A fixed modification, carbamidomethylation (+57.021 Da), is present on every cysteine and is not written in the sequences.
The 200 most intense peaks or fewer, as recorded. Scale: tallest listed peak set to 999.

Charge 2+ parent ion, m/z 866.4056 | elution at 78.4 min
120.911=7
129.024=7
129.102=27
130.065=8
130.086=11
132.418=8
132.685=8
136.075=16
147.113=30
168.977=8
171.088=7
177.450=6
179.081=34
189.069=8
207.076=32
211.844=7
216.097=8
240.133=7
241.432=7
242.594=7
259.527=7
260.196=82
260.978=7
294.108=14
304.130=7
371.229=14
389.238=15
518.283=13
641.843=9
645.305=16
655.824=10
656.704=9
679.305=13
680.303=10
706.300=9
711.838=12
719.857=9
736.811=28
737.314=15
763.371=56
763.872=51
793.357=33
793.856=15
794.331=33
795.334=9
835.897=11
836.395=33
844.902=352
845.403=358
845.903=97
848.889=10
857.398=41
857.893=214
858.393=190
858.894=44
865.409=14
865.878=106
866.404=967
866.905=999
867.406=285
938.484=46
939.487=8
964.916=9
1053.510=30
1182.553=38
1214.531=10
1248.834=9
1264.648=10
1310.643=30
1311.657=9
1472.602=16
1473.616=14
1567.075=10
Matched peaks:
ion	m/z
y1	147.113
y2	260.196
y3	389.238
y4	518.283
y7	938.484
y8	1053.510
y9	1182.553
y10	1310.643
y10^2+	655.824
y11^2+	719.857
y12^2+	763.371
b1	207.076
b2	294.108
b5	679.305
b6	794.331
b9	1214.531
b11	1472.602
b11^2+	736.811
b12^2+	793.357
y1-18	129.102
y1-17	130.086
y3-18	371.229
a1	179.081
prec-18^2+	857.398
prec-17^2+	857.893
prec^2+	866.404
internal SQ	216.097
immonium Y	136.075
b5 13C	680.303
b11^2+ 13C	737.314
y12^2+ 13C	763.872
b12^2+ 13C	793.856
b6 13C	795.334
prec-17^2+ 13C	858.393
prec-17^2+ 13C2	858.894
prec^2+ 13C	866.905
prec^2+ 13C2	867.406
y7 13C	939.487
y10 13C	1311.657
b11 13C	1473.616
Rank 1: (carb)-YSQKEDKYEEEIK (99%)
Modified residues: carbamylation on the N-terminus
Precursor error: -1.9 ppm
Matched intensity: 75%
Cleavages seen: 10 of 12
Source protein: Tropomyosin alpha-3 chain (TPM3, P06753)
Location: 215-227
Taxon: Homo sapiens
Precursor neutral mass: 1730.797 Da

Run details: Sampled organism(s): Homo sapiens. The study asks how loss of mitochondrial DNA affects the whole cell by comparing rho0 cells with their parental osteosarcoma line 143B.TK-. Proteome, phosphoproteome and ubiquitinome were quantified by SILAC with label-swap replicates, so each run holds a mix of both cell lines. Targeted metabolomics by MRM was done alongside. Conditions of this sample: material: cells; strain: 143B.TK- and its rho0 derivative (mixed); method: SILAC labelling, Q Exactive; silac mix: rho0 cells versus parental 143B.TK- cells; fraction: pH 8. Peptides were generated by digestion with trypsin. MS/MS fragmentation: HCD.